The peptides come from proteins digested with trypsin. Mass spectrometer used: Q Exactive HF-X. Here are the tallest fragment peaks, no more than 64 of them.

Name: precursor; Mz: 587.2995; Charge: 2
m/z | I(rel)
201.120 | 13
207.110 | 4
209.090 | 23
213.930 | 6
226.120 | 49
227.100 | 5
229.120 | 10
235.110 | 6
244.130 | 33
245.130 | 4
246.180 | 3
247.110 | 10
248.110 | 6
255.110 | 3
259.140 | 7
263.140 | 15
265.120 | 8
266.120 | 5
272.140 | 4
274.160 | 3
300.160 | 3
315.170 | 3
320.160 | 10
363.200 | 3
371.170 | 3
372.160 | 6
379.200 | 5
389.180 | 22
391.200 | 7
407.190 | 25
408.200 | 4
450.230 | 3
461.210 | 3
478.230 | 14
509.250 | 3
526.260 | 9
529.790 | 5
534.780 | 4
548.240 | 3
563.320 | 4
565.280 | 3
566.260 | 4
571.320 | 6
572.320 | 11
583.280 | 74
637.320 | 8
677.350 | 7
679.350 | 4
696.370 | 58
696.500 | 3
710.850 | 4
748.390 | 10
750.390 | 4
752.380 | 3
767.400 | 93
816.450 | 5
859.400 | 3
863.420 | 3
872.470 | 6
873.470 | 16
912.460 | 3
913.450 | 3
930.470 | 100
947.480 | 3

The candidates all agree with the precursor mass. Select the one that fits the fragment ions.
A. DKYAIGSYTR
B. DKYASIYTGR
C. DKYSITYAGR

(A)
b and y ions matched to peaks: 9 for A, 7 for B and 5 for C.

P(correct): 0.99
Fragment matches: 226.120 (b2-H2O); 227.100 (b2-NH3); 235.110 (internal YA); 244.130 (b2); 247.110 (internal YT-H2O); 259.140 (y2-NH3); 265.120 (internal YT); 363.200 (internal KYA); 379.200 (a3); 389.180 (b3-H2O); 407.190 (b3); 461.210 (b4-NH3); 478.230 (b4); 526.260 (y4); 529.790 (y9(2+)); 565.280 (y5-H2O); 566.260 (y5-NH3); 583.280 (y5); 679.350 (y6-NH3); 696.370 (y6); 750.390 (y7-NH3); 767.400 (y7); 912.460 (y8-H2O); 913.450 (y8-NH3); 930.470 (y8)